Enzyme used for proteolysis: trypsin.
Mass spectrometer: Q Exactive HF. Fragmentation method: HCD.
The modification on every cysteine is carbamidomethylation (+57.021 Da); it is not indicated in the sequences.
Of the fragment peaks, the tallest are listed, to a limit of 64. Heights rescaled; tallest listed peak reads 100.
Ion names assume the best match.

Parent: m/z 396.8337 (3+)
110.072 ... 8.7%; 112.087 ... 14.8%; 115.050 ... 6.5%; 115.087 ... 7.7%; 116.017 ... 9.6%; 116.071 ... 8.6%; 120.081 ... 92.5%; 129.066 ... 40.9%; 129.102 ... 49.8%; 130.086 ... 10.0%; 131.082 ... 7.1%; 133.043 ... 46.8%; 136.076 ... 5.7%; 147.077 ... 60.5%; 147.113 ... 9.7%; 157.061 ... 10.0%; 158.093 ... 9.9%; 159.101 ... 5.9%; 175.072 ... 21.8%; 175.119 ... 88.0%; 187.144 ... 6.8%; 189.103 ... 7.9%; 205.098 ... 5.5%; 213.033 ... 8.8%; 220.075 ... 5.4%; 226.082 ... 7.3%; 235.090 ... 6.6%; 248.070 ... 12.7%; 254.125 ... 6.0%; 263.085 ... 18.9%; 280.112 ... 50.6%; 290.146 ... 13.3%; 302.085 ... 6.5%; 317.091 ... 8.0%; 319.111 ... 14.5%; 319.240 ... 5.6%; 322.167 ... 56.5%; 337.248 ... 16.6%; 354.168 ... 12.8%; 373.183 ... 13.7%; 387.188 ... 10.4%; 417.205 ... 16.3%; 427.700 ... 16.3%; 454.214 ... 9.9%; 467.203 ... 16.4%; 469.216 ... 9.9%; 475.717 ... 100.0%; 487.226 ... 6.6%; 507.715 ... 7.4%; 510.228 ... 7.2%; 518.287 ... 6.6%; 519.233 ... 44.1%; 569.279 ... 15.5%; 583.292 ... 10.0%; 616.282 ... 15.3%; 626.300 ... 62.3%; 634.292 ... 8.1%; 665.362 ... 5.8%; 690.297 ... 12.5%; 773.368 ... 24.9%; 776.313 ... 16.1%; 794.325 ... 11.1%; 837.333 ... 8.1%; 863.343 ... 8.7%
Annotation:
m/z 175.119: y1
m/z 290.146: y2
m/z 354.168: y6++
m/z 427.700: y7++
m/z 507.715: y8++
m/z 175.072: b2
m/z 158.093: y1-NH3
m/z 373.183: y3-CH4SO
m/z 690.297: y6-NH3
m/z 322.167: y6-CH4SO++
m/z 475.717: y8-CH4SO++
m/z 157.061: b2-H2O
m/z 317.091: b3-H2O
m/z 147.077: a2
m/z 112.087: imm(R-NH3)
m/z 120.081: imm(F)
m/z 133.043: imm(C(cam))
Peptide candidates:
* SSCFGGRM[Oxidation]DR | very high, 98%
Bonds covered: 5 of 9; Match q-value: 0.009